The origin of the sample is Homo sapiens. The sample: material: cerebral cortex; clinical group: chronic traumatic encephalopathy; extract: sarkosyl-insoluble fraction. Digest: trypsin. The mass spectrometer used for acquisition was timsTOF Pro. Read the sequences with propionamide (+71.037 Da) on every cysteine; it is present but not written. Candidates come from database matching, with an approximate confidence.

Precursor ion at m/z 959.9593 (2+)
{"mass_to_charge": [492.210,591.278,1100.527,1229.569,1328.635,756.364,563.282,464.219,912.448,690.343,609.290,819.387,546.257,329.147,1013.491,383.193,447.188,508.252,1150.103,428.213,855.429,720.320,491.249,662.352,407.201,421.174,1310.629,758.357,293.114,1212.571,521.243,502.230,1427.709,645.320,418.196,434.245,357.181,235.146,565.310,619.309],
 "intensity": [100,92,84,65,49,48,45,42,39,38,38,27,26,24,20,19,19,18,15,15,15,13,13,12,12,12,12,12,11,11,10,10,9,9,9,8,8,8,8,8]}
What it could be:
1. AGAEYVVESTGVFTTMEK (99%)
Theoretical neutral mass: 1917.9030 Da; Mass error: +0.5 ppm; Explained intensity: 76%; Bonds covered: 12 of 17; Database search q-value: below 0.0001; From protein: Glyceraldehyde-3-phosphate dehydrogenase (GAPDH, P04406); Protein positions: 90-107; Organism: Homo sapiens; Cleavage: one end was not made by the enzyme
What each peak is: {"293.114": "internal EY", "329.147": "b4", "407.201": "y3", "421.174": "internal GAEY", "491.249": "internal EYVV", "492.210": "b5", "508.252": "y4", "563.282": "a6", "591.278": "b6", "609.290": "y5", "662.352": "a7", "690.343": "b7", "756.364": "y6", "819.387": "b8", "855.429": "y7", "912.448": "y8", "1013.491": "y9", "1100.527": "y10", "1229.569": "y11", "1310.629": "b13", "1328.635": "y12", "1427.709": "y13"}